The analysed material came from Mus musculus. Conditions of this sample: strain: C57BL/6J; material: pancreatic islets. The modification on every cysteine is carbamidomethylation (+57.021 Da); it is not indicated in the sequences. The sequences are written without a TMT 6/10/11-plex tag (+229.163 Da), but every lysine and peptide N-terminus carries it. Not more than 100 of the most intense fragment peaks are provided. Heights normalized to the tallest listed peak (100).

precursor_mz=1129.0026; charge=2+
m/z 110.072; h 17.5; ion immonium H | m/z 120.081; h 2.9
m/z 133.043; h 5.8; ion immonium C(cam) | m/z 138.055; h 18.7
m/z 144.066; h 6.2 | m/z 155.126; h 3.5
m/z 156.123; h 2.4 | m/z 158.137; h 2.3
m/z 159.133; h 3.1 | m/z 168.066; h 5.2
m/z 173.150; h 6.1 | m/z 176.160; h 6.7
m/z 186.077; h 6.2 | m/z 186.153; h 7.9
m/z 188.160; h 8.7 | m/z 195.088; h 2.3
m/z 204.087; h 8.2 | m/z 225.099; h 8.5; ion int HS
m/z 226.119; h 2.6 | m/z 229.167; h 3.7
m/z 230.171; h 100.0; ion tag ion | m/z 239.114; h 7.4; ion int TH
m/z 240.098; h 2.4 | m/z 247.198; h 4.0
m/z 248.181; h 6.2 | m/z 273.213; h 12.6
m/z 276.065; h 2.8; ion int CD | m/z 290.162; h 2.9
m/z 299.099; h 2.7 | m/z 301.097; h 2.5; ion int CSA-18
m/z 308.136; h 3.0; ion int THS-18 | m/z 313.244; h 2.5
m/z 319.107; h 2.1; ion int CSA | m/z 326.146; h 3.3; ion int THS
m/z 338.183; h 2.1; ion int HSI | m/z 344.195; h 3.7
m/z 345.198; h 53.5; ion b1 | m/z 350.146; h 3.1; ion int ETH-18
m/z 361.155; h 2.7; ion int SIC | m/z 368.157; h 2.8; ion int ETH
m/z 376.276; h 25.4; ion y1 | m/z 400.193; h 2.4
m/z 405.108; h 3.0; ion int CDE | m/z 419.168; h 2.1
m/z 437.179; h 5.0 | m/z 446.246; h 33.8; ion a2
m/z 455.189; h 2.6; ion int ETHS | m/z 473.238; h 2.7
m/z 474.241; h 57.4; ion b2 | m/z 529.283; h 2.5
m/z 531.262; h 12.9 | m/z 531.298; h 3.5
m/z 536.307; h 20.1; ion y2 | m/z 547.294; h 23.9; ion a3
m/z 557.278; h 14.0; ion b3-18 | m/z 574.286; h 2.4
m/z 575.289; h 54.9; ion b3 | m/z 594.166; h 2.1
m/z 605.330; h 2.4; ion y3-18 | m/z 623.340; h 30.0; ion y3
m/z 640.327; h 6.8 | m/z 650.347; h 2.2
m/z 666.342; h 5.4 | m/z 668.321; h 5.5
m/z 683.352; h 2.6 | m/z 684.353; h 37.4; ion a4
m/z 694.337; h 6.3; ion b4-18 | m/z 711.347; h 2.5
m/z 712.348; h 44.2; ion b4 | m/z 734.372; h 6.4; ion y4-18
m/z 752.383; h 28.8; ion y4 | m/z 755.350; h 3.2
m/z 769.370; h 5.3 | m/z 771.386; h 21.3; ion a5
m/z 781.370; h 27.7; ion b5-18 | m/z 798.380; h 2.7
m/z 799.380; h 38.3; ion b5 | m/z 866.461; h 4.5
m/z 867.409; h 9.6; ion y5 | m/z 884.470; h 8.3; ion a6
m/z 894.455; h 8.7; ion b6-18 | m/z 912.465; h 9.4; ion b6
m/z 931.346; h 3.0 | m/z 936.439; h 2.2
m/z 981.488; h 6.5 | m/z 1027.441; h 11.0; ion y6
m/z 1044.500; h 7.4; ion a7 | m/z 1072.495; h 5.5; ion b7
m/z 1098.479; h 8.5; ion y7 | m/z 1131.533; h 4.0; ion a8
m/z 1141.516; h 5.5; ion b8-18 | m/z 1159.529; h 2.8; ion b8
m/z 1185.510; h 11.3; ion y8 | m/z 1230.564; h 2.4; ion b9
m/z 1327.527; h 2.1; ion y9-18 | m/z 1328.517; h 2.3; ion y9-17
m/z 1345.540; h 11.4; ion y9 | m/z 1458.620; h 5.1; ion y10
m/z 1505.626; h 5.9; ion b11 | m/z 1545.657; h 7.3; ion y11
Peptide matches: {"N[+0.9840]ETHSICSACDESCK": "confident, 99%"}
Modified residues: deamidation on N1
Chemical formula: C83[13C]8H147N23[15N]2O35S3
Calculated mass: 2255.9863 Da
Error: +1.9 ppm
Share of listed intensity explained: 79%
Bonds covered: 14 of 14